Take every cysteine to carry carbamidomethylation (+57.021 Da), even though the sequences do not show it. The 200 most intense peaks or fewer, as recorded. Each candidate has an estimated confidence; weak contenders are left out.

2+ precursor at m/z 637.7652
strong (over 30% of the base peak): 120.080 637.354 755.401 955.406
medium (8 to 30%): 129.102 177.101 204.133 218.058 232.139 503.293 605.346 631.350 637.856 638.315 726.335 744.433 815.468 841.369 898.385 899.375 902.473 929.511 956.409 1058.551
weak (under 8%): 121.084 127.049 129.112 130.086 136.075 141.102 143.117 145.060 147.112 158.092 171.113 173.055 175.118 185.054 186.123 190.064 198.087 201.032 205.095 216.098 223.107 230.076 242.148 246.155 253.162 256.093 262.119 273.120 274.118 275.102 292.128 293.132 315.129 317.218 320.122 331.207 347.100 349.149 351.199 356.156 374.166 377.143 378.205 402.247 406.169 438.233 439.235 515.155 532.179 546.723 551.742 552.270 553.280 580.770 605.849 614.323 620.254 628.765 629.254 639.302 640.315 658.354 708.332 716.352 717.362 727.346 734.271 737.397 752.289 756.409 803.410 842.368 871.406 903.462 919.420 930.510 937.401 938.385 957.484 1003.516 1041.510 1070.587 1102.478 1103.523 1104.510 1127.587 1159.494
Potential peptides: {"N(+0.98)GFGGDSSNSFGK": "confident"}
Mods: deamidation on N1
Formula: C53H75N15O22
Calculated monoisotopic mass: 1273.5211 Da
Mass error: -4.1 ppm
Protein match: ATP-dependent RNA helicase glh-4 (glh-4, O76743)
Residues: 485-497
Measured neutral mass: 1273.516 Da
Order not fixed by the main ion series: none
Matched peaks: 120.080 imm F, 121.084 imm F isotope, 129.102 y_1-H2O, 130.086 y_1-NH3, 145.060 a_2, 147.112 y_1, 173.055 b_2, 177.101 int. GF-CO, 186.123 y_2-H2O, 204.133 y_2, 205.095 int. GF, 230.076 int. GGD, 262.119 int. GFG, 292.128 a_3, 293.132 a_3 isotope, 320.122 b_3, 349.149 a_4, 351.199 y_3, 377.143 b_4, 406.169 int. NSFG, 438.233 y_4, 439.235 y_4 isotope, 551.742 y_11(2+), 552.270 y_5, 628.765 parent-H2O(2+), 629.254 parent-NH3(2+), 708.332 y_7-H2O, 726.335 y_7, 841.369 y_8, 842.368 y_8 isotope, 898.385 y_9, 937.401 y_10-H2O, 938.385 y_10-NH3, 955.406 y_10, 956.409 y_10 isotope, 1102.478 y_11, 1159.494 y_12

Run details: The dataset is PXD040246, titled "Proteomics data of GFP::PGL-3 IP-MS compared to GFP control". Sample source (organism): Caenorhabditis elegans. The sample: material: embryos; treatment: heat stress (26 °C); extract: GFP-Trap immunoprecipitation. Digestion protease: trypsin. The measurements used Orbitrap Exploris 480 as the mass spectrometer and HCD for fragmentation.